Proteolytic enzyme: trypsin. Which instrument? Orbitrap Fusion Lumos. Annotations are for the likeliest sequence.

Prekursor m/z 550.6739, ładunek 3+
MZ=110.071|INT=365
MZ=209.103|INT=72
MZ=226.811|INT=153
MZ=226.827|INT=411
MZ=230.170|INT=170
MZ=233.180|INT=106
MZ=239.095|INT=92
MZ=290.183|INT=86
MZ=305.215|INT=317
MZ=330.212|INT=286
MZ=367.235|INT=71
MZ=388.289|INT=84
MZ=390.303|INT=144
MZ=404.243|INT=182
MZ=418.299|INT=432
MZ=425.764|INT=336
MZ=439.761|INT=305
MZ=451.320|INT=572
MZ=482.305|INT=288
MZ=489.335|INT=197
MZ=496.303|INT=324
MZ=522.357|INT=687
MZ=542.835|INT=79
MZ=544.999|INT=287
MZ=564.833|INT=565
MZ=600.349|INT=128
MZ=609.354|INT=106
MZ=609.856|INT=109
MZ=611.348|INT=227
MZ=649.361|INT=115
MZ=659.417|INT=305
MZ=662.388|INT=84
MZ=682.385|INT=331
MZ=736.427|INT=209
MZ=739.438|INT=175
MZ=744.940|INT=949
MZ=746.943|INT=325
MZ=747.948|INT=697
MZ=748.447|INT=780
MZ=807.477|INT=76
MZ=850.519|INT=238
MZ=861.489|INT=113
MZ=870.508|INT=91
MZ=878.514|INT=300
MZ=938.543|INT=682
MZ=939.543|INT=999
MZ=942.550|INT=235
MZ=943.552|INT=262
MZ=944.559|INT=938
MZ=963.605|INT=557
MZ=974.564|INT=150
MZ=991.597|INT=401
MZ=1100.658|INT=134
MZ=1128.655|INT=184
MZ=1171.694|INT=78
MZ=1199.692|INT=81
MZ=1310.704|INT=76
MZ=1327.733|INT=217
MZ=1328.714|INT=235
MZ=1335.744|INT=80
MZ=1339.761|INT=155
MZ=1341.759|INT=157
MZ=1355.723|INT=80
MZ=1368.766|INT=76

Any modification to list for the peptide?
Affirmative: a TMTpro tag on the N-terminus and a TMTpro tag on K9.

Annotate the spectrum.
y1 = 451.32, y2 = 522.36, y3 = 659.42, y3 2+ = 330.21, b4 = 807.48, b4 2+ = 404.24, b5 = 878.51, b5 2+ = 439.76, b6 = 991.60, b6 2+ = 496.30, b7 = 1128.66, b7 2+ = 564.83, b8 = 1199.69, b8 2+ = 600.35, b3-NH3 = 662.39, b5-NH3 = 861.49, b6-NH3 = 974.56, a5 = 850.52, a6 = 963.61, a7 = 1100.66, a8 = 1171.69, precursor-NH3 3+ = 545.00, imm(H) = 110.07, whole tag = 305.22

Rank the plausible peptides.
(tmtpro)-RFAQAIHAK(tmtpro) (prob. 99%)

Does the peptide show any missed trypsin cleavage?
n = 1; after R1.